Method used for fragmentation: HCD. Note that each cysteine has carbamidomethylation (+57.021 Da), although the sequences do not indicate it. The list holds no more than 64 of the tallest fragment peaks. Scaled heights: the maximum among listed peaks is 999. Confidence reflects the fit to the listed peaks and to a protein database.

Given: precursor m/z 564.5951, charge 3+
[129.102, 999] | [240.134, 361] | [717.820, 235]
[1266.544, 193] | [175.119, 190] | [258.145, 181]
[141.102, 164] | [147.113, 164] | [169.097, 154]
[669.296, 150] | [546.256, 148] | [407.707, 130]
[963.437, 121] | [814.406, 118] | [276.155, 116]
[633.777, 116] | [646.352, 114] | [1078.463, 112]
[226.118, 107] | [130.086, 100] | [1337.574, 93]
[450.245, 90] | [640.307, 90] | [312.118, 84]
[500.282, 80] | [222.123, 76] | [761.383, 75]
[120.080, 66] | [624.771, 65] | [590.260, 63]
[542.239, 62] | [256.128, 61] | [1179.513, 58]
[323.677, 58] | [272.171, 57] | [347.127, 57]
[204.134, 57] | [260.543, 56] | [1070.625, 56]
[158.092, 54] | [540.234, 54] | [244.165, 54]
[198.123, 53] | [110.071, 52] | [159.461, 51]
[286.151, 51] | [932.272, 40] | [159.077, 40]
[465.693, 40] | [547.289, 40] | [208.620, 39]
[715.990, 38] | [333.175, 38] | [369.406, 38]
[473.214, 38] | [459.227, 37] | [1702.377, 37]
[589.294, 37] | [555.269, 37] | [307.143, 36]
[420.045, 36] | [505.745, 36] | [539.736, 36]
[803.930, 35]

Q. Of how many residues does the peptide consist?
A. 15 residues.

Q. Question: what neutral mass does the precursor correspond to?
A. Multiplying (m/z − 1.00728) by 3 gives a neutral mass of 1690.763 Da.

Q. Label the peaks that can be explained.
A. [(147.113, "y1"), (276.155, "y2"), (547.289, "y4"), (646.352, "y5"), (323.677, "y5²⁺"), (761.383, "y6"), (963.437, "y8"), (1078.463, "y9"), (539.736, "y9²⁺"), (1179.513, "y10"), (590.260, "y10²⁺"), (1266.544, "y11"), (633.777, "y11²⁺"), (1337.574, "y12"), (669.296, "y12²⁺"), (717.820, "y13²⁺"), (258.145, "b2"), (129.102, "y1-H2O"), (130.086, "y1-NH3"), (473.214, "y8-H2O²⁺"), (624.771, "y11-H2O²⁺"), (240.134, "b2-H2O"), (169.097, "b3-H2O²⁺"), (159.077, "int(AS)"), (256.128, "int(PAS)")]

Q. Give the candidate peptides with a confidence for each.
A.
1. EKPASTN(+0.98)SDDVRDEK (0.99)

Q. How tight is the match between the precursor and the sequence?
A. Error -0.7 ppm vs. calculated m/z 564.5955.

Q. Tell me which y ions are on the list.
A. y1, y2, y4, y5, y6, y8, y9, y10, y11, y12 and y13.

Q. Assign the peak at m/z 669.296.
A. The identity of the m/z 669.296 peak is y12²⁺: the last 12 residues (ASTNSDDVRDEK), charge 2+.